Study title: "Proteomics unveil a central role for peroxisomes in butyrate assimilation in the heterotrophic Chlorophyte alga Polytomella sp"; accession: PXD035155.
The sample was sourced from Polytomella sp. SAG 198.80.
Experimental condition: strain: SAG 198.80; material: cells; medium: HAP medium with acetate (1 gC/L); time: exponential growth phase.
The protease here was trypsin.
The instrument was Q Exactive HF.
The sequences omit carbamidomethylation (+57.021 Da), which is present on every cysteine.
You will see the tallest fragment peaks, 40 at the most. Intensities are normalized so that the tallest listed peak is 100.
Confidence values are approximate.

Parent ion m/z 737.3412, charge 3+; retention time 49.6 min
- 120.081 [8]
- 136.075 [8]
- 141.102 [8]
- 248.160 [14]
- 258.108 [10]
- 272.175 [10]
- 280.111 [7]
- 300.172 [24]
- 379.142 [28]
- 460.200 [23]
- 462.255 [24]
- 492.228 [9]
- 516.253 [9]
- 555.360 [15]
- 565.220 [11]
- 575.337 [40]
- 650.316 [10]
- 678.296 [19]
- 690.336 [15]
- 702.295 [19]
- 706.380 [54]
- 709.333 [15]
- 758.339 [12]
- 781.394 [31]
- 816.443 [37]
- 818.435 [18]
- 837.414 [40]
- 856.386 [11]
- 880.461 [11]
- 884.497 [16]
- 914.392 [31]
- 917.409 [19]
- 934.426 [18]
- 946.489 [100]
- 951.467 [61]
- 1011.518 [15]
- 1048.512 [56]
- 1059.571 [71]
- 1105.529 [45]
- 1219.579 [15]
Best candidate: IWCFAPDTNGPNMMIDVTK
Confidence: 99%
Molecular formula: C97H148N24O29S3 | Calculated monoisotopic mass: 2209.0006 Da | Mass error: +0.5 ppm | Matched intensity: 55% | Cleavages seen: 12 of 18 | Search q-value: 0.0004
Annotation: {"951.467": "y8", "1048.512": "y9", "706.380": "y6", "1105.529": "y10", "575.337": "y5", "837.414": "y7", "379.142": "internal CFA", "462.255": "y4", "300.172": "b2", "460.200": "b3", "678.296": "b5", "702.295": "internal PNMMID", "934.426": "y8-NH3", "709.333": "y13-H2O^2", "1219.579": "y11", "248.160": "y2", "758.339": "y14-NH3^2", "565.220": "internal WCFA", "272.175": "a2", "516.253": "y9-NH3^2", "120.081": "immonium F"}